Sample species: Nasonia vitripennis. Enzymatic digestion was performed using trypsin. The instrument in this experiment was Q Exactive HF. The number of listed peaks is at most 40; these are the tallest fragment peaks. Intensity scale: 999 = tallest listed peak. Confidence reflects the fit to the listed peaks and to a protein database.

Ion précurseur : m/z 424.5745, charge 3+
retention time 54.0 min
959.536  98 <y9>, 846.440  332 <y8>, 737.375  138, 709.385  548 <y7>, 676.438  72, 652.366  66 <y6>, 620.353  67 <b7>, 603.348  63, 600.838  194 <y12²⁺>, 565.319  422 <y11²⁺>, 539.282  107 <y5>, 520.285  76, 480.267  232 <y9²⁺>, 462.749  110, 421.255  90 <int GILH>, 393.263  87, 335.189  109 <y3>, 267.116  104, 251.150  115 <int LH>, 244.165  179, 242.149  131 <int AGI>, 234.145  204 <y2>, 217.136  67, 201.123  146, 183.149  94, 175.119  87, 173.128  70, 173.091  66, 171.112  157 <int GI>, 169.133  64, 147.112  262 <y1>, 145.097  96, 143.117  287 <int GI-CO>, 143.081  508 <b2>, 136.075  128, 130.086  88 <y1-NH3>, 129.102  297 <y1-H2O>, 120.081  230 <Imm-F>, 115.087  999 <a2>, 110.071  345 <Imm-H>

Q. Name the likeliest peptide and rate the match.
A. AAGILHGLGFTSK [0.99]

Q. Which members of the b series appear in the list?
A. b2 and b7.

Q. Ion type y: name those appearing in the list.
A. y1, y2, y3, y5, y6, y7, y8, y9, y11 and y12.